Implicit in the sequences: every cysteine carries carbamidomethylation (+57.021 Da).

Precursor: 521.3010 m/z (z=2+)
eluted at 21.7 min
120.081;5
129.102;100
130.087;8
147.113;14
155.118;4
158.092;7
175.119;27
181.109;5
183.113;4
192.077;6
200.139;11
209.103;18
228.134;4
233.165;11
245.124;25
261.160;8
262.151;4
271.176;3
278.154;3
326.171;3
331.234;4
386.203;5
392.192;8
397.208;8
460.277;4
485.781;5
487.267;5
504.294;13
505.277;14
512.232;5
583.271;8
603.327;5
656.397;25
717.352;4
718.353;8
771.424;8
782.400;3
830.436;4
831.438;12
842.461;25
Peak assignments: 129.102 -> y1-H2O; 130.087 -> y1-NH3; 147.113 -> y1; 183.113 -> b2-NH3; 200.139 -> b2; 271.176 -> b3; 326.171 -> int(PVE); 331.234 -> y3; 386.203 -> b4; 397.208 -> int(PVEA); 460.277 -> y4; 485.781 -> y9++; 656.397 -> y6; 771.424 -> y7; 782.400 -> b8; 842.461 -> y8
Peptide call: AKADPVEAIK (0.99)
Modified residues: none | Formula: C46H80N12O15 | Mass error: +0.8 ppm | Intensity explained: 52% | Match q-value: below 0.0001 | Source protein: Large ribosomal subunit protein uL10 (rplJ, H9UF11) | Cleavage: one end was not made by the enzyme | Order not shown by the fragments: P5-V6

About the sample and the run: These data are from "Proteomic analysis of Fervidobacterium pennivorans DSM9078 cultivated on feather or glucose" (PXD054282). This sample is of Fervidobacterium pennivorans DSM 9078 origin. Conditions of this sample: strain: DSM 9078; genome: CP003260. Proteins were subjected to digestion with trypsin. Run on Orbitrap Exploris 480.